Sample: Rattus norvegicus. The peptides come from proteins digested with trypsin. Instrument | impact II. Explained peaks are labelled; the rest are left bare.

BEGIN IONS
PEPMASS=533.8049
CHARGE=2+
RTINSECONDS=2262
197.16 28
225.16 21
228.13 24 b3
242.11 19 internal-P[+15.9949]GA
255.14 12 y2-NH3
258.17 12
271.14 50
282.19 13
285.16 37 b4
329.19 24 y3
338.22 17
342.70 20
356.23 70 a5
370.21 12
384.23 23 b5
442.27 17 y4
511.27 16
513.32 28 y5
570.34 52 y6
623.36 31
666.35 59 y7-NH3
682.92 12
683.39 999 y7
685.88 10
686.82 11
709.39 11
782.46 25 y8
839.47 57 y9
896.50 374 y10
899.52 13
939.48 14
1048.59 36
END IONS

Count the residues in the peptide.
Residues: 12.

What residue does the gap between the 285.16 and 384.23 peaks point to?
Here the gap is 99.07, a match for valine (V) with its residue mass of 99.07.

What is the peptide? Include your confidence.
GIGGVP[+15.9949]GALGPR
Conf.: 0.90

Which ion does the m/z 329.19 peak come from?
Ion y3 is the peak at m/z 329.19: the last 3 residues (GPR), charge 1+.